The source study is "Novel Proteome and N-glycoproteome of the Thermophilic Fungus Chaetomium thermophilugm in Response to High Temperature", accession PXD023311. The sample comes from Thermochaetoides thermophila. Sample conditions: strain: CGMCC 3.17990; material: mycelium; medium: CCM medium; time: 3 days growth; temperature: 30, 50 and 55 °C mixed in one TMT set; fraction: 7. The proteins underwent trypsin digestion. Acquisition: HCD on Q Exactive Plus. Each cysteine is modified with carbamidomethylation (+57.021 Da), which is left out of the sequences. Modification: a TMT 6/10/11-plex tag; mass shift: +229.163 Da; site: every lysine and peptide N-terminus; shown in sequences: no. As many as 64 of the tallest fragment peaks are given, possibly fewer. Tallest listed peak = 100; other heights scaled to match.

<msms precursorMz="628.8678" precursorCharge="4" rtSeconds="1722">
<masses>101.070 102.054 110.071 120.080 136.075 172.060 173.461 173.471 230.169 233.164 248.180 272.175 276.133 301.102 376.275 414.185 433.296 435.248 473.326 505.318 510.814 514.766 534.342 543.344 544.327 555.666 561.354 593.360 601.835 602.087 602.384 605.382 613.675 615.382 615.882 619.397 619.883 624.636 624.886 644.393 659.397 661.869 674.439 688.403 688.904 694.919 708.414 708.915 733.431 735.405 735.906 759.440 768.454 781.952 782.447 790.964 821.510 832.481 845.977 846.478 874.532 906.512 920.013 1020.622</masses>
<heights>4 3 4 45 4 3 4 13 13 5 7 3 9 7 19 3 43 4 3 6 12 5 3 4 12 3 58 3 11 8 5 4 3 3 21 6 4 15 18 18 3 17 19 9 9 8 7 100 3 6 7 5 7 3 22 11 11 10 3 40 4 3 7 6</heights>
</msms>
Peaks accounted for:
101.070  imm. Q
120.080  imm. F
230.169  tag ion
276.133  int QF
376.275  y1
433.296  y2
510.814  b5++
543.344  y3-H2O
544.327  y3-NH3
561.354  y3
615.882  b7++
644.393  b8++
674.439  y4
708.915  b9++
782.447  b10++
821.510  y5
846.478  b11++
920.013  b12++
1020.622  b5
Interpretation: KQFGTPIGQ[+0.9840]FQFIQGK (confidence 95%)
Mods: deamidation on Q9 | Calculated mass: 2511.4458 Da | Share of listed intensity explained: 62% | Bonds covered: 10 of 15 | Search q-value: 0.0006 | Measured neutral mass: 2511.442 Da